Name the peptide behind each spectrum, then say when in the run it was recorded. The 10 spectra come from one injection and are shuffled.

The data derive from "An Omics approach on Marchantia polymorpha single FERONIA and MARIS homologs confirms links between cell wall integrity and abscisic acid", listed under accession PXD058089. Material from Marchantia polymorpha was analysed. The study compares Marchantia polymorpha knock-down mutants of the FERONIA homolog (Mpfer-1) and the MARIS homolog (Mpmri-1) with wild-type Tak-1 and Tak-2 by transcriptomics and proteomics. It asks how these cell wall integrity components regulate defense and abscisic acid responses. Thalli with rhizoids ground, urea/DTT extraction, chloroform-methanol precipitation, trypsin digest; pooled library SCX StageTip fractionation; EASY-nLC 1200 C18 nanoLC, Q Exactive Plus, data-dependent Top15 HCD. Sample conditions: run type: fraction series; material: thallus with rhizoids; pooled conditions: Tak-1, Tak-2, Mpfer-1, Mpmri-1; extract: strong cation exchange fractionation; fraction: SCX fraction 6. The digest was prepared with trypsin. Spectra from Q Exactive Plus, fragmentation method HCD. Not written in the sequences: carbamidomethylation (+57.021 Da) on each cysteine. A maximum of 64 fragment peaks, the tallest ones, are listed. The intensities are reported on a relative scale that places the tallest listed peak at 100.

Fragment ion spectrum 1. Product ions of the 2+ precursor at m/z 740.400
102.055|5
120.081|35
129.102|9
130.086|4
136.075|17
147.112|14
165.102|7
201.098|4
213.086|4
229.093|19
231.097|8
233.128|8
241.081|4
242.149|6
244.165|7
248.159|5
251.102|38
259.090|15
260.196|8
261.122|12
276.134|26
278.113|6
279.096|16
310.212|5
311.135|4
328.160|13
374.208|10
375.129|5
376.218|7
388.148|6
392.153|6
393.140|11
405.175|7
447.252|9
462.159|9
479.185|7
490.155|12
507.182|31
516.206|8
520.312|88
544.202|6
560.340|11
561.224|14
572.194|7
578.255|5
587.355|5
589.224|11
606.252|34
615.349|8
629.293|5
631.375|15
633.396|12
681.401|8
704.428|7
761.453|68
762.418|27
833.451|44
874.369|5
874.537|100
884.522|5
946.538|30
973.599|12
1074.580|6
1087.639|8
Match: DYNNVIGALPYLK [good]
Assignments:
147.112  y1
260.196  y2
520.312  y4
633.396  y5
704.428  y6
761.453  y7
874.537  y8
973.599  y9
1087.639  y10
279.096  b2
393.140  b3
507.182  b4
606.252  b5
129.102  y1-H2O
130.086  y1-NH3
375.129  b3-H2O
490.155  b4-NH3
589.224  b5-NH3
251.102  a2
479.185  a4
578.255  a5
201.098  NN-CO internal
229.093  NN internal
233.128  PY-CO internal
242.149  IGA internal
261.122  PY internal
278.113  YN internal
328.160  NNV internal
374.208  LPY internal
392.153  YNN internal
136.075  Imm-Y
Recorded at 88.1 min

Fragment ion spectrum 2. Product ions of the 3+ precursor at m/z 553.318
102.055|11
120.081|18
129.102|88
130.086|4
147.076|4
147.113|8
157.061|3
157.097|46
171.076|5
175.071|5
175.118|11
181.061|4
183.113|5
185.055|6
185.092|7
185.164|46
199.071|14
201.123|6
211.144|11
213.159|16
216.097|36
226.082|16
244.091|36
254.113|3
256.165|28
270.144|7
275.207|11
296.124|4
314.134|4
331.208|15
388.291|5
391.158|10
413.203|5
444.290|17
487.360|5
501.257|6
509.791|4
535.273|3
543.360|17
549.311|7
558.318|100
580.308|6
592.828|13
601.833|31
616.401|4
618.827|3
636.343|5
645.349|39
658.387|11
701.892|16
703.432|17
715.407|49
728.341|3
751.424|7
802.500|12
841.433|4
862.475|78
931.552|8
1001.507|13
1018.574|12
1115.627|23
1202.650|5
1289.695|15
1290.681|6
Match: GVVISSPSEVSEVIKK [firm]
Assignments:
147.113  y1
275.207  y2
388.291  y3
487.360  y4
616.401  y5
703.432  y6
802.500  y7
1018.574  y9
509.791  y9++
1115.627  y10
558.318  y10++
1202.650  y11
601.833  y11++
1289.695  y12
645.349  y12++
701.892  y13++
751.424  y14++
157.097  b2
256.165  b3
130.086  y1-NH3
549.311  y10-H2O++
592.828  y11-H2O++
636.343  y12-H2O++
129.102  a2
147.076  SS-CO internal
157.061  SS-H2O internal
175.071  SS internal
183.113  IS-H2O internal
185.092  SP internal
185.164  VI-CO internal
201.123  IS internal
213.159  VI internal
296.124  PSE-H2O internal
314.134  PSE internal
413.203  PSEV internal
102.055  Imm-E
Apparently also in the isolation window: NEFGDVIGVR, charge 2, m/z 553.29; its peaks: y1 175.118, b2 244.091, y3 331.208, b3 391.158, y4 444.290, y5 543.360, y6 658.387, y7 715.407, y8 862.475
Recorded at 71.1 min

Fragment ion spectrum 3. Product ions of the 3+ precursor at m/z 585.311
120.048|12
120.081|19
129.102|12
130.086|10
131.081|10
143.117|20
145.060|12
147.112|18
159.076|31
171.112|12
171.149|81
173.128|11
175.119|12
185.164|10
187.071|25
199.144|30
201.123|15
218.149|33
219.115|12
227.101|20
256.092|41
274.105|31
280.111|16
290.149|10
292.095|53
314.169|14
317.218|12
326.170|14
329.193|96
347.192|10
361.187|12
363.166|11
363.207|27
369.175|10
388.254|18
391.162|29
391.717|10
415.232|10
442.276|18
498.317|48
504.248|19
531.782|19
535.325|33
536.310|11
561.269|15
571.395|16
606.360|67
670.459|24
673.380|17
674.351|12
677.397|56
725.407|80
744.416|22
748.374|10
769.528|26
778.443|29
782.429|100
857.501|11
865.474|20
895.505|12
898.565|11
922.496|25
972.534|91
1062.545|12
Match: SGM(+15.99)VLGLGTGSTAAFAVAK [firm]
Assignments:
147.112  y1
218.149  y2
317.218  y3
388.254  y4
535.325  y5
606.360  y6
677.397  y7
778.443  y8
865.474  y9
922.496  y10
145.060  b2
292.095  b3
391.162  b4
504.248  b5
561.269  b6
674.351  b7
129.102  y1-H2O
130.086  y1-NH3
201.123  y2-NH3
1062.545  y12-H2O
531.782  y12-H2O++
673.380  y15-H2O++
363.166  a4
290.149  AAF internal
361.187  AAFA internal
120.081  Imm-F
Apparently also in the isolation window: VVDLANLVAEK, charge 2, m/z 585.84; its peaks: b2 199.144, b3 314.169, y3 347.192, y8 857.501, y9 972.534
Recorded at 79.9 min

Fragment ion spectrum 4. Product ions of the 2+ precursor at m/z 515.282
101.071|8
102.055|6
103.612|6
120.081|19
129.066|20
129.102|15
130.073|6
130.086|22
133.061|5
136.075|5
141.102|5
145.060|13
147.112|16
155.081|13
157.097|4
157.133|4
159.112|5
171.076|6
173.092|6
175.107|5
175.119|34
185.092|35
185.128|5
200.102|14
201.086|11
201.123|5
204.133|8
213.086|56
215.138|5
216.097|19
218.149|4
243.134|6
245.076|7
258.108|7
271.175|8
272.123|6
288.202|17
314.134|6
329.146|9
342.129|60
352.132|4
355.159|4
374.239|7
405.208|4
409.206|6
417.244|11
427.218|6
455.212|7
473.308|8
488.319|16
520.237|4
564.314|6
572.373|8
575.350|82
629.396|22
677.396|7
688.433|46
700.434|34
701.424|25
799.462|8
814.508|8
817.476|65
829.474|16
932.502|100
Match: EAEAIVELR [good]
Assignments:
175.119  y1
288.202  y2
417.244  y3
629.396  y5
700.434  y6
829.474  y7
201.086  b2
271.175  y2-NH3
102.055  a1
173.092  a2
Apparently also in the isolation window: PDEISSIIR, charge 2, m/z 515.28; its peaks: b2 213.086, b3 342.129, b4 455.212, y4 488.319, y5 575.350, y6 688.433, y7 817.476, y8 932.502
Recorded at 64.7 min

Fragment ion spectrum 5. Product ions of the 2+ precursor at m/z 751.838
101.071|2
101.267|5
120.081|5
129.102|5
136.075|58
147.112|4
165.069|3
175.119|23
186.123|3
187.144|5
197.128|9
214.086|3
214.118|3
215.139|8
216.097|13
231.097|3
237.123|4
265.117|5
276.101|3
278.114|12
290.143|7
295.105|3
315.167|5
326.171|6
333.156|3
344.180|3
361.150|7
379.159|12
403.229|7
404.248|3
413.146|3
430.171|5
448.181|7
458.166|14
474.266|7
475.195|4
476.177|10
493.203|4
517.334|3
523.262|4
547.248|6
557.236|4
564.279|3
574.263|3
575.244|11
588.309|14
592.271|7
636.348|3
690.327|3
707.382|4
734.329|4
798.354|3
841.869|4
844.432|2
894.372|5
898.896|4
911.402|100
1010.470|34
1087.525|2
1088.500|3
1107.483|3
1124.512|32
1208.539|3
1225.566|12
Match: GGYTNVCYNALDR [firm]
Assignments:
175.119  y1
290.143  y2
403.229  y3
474.266  y4
588.309  y5
911.402  y7
1010.470  y8
1124.512  y9
1225.566  y10
278.114  b3
379.159  b4
493.203  b5
592.271  b6
894.372  y7-NH3
1107.483  y9-NH3
1208.539  y10-NH3
361.150  b4-H2O
475.195  b5-H2O
476.177  b5-NH3
574.263  b6-H2O
575.244  b6-NH3
564.279  a6
186.123  NV-CO internal
214.118  NV internal
216.097  TN internal
237.123  YT-CO internal
265.117  YT internal
315.167  TNV internal
136.075  Imm-Y
Recorded at 59.5 min

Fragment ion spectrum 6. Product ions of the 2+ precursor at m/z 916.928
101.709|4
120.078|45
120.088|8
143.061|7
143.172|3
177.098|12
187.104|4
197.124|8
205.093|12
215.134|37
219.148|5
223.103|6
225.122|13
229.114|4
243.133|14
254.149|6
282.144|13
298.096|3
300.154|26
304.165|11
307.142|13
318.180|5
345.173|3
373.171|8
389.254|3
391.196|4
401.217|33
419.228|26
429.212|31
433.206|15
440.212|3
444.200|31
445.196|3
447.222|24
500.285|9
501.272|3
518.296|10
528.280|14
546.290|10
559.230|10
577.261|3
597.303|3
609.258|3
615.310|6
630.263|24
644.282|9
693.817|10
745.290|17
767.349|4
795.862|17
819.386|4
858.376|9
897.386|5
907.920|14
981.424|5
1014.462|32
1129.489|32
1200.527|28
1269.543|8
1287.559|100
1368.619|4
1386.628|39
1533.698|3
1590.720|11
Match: EIGFVSADVGLDADHCK [firm]
Assignments:
307.142  y2
444.200  y3
559.230  y4
630.263  y5
745.290  y6
858.376  y7
1014.462  y9
1129.489  y10
1200.527  y11
1287.559  y12
644.282  y12++
1386.628  y13
693.817  y13++
1533.698  y14
767.349  y14++
1590.720  y15
795.862  y15++
243.133  b2
300.154  b3
447.222  b4
546.290  b5
819.386  b8
897.386  y8-H2O
1269.543  y12-H2O
1368.619  y13-H2O
225.122  b2-H2O
282.144  b3-H2O
429.212  b4-H2O
528.280  b5-H2O
615.310  b6-H2O
419.228  a4
518.296  a5
907.920  prec-H2O++
298.096  HC internal
304.165  GFV internal
318.180  IGF internal
373.171  VSAD internal
391.196  GFVS internal
120.078  Imm-F
Recorded at 74.7 min

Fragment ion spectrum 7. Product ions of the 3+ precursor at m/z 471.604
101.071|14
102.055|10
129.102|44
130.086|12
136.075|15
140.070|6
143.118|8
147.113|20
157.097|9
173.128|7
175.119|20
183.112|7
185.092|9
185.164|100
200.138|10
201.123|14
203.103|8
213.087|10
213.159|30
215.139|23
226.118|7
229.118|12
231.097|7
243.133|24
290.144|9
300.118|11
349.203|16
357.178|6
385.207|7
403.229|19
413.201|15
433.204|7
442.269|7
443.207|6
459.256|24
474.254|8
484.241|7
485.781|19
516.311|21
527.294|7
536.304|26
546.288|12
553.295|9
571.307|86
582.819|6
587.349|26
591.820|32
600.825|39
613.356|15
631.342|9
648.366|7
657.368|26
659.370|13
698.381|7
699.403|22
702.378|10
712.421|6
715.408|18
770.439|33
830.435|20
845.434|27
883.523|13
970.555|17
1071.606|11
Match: VLETSLAKPPTEK [firm]
Assignments:
147.113  y1
474.254  y4
571.307  y5
699.403  y6
770.439  y7
883.523  y8
442.269  y8++
970.555  y9
485.781  y9++
1071.606  y10
536.304  y10++
600.825  y11++
657.368  y12++
213.159  b2
129.102  y1-H2O
130.086  y1-NH3
229.118  y4-NH3++
553.295  y5-H2O
527.294  y10-H2O++
591.820  y11-H2O++
648.366  y12-H2O++
185.164  a2
173.128  SL-CO internal
183.112  SL-H2O internal
200.138  AK internal
201.123  SL internal
203.103  ET-CO internal
213.087  ET-H2O internal
215.139  LE-CO internal
231.097  ET internal
243.133  LE internal
102.055  Imm-E
Recorded at 44.8 min

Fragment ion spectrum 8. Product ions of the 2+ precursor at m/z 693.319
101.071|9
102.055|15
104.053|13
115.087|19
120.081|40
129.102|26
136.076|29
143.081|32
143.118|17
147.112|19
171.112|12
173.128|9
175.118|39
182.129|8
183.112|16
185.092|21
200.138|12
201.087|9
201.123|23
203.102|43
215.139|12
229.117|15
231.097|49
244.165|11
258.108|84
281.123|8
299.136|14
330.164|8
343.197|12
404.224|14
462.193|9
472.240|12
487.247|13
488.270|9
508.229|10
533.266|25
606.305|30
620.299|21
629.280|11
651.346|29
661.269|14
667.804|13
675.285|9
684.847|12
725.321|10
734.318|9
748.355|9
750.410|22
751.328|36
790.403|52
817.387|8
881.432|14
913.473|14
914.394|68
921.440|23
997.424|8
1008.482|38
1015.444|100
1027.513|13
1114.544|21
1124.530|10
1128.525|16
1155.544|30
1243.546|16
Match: TEFSMGLTNTER [firm]
Assignments:
175.118  y1
620.299  y5
790.403  y7
921.440  y8
1008.482  y9
1155.544  y10
231.097  b2
203.102  a2
102.055  Imm-E
104.053  Imm-M
120.081  Imm-F
Recorded at 63.8 min

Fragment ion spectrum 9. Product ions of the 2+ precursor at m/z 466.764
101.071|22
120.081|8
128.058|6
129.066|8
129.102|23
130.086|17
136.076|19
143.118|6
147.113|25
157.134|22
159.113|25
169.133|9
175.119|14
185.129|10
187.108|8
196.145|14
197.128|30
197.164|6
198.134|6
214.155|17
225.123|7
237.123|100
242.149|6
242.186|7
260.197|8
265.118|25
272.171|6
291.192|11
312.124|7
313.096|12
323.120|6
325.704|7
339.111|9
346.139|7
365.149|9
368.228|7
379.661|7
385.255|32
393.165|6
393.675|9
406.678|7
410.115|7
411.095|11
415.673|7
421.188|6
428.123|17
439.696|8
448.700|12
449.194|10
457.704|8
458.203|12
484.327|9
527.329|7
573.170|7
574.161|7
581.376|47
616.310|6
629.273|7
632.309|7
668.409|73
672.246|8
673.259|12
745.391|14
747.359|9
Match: TYSPVPIR [firm]
Assignments:
175.119  y1
385.255  y3
484.327  y4
581.376  y5
291.192  y5++
668.409  y6
265.118  b2
368.228  y3-NH3
325.704  y6-H2O++
237.123  a2
136.076  Imm-Y
Recorded at 48.6 min

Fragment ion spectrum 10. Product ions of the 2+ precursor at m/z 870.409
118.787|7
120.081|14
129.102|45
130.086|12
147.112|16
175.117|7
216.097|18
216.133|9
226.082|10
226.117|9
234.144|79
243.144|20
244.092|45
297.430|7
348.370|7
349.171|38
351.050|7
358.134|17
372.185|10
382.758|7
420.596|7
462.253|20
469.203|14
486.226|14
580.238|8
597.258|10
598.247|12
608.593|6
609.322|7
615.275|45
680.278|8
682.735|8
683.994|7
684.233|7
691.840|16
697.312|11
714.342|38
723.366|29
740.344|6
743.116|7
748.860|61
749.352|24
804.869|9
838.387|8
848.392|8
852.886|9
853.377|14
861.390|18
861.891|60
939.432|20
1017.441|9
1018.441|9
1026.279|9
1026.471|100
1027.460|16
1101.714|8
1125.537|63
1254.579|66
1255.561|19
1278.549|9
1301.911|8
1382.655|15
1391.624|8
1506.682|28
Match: NENKEVSTDNFLDSK [firm]
Assignments:
147.112  y1
234.144  y2
349.171  y3
462.253  y4
609.322  y5
723.366  y6
838.387  y7
939.432  y8
1026.471  y9
1125.537  y10
1254.579  y11
1382.655  y12
691.840  y12++
748.860  y13++
244.092  b2
358.134  b3
486.226  b4
615.275  b5
714.342  b6
1017.441  b9
1278.549  b11
1391.624  b12
1506.682  b13
129.102  y1-H2O
130.086  y1-NH3
216.133  y2-H2O
740.344  y13-NH3++
804.869  y14-NH3++
226.082  b2-H2O
469.203  b4-NH3
597.258  b5-H2O
598.247  b5-NH3
697.312  b6-NH3
216.097  a2
861.390  prec-H2O++
861.891  prec-NH3++
243.144  NK internal
372.185  ENK internal
120.081  Imm-F
1018.441  b9 13C
Recorded at 47.7 min